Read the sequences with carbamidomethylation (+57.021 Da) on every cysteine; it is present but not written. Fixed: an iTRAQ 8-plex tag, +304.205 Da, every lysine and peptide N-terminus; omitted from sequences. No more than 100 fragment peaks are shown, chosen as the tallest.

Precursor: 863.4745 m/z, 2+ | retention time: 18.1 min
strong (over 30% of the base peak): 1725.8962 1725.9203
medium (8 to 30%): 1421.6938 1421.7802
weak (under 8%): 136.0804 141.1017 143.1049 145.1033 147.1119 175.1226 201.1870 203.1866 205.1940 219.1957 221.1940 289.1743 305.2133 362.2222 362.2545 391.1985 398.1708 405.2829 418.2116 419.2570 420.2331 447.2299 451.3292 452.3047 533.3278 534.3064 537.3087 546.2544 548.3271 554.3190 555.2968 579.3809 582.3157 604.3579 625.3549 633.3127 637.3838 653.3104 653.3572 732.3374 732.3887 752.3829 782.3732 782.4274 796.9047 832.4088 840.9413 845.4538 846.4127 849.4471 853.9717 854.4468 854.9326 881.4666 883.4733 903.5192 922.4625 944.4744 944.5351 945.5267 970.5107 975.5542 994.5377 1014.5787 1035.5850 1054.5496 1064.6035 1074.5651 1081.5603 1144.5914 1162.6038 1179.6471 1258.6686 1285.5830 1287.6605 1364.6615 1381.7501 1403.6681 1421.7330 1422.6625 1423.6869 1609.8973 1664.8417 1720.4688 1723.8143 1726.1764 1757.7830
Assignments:
- y3+ +ENR, 418.21
- y4+ +Q, 546.25
- y7+ +LSV, 845.45
- y10+ +AEV, 1144.59
- y12+ +GY, 1364.66
- b2+ +GG, 419.26
- b3+ +Y, 582.32
- b4+ +A, 653.36
- b6+ +EV, 881.47
- b7+ +L, 994.54
- a3+, 554.32
- prec-H2O++, 854.45
- prec-NH3++, 854.93
- prec+, 1725.90
- cleaved tag, 305.21
Assignment: GGYAEVLSVQENR - 90%
Modified residues: only the fixed ones | Error: +19.9 ppm | Matched intensity: 33% | From protein: MalT-like TPR region domain-containing protein (Ahy_B04g072682, A0A444ZNK0) | Residues: 383-395 | Neutral mass: 1724.934 Da | Residues whose order the peaks leave open: E5-V6, S8-V9, E11-R13

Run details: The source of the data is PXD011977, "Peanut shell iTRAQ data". Organism: Arachis hypogaea. The sample: run type: fraction series; material: shell; extract: high-pH reversed-phase peptide fraction; itraq channels: mixed treatment conditions. Cleavage enzyme: trypsin. The mass spectrometer used for acquisition was TripleTOF 5600.